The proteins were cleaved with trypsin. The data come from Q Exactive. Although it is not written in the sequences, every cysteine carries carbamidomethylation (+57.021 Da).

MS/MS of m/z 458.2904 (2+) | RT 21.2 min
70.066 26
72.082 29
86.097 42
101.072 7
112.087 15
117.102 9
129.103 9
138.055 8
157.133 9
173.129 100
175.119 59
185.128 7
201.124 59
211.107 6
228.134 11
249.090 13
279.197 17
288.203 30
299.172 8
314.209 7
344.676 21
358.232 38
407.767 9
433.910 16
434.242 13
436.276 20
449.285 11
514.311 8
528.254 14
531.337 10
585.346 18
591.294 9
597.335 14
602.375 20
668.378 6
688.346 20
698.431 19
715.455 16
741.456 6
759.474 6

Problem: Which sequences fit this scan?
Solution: TVIASLRR
Assignment confidence: good

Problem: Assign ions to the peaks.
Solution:
- V immonium, 72.082
- L/I immonium, 86.097
- R-NH3 immonium, 112.087
- IA-CO internal, 157.133
- a2, 173.129
- y1, 175.119
- IA internal, 185.128
- b2, 201.124
- b3, 314.209
- y6++, 358.232
- y7++, 407.767
- prec-H2O++, 449.285
- y4-NH3, 514.311
- y4, 531.337
- y5-NH3, 585.346
- y5, 602.375
- y6-NH3, 698.431
- y6, 715.455
- b7, 741.456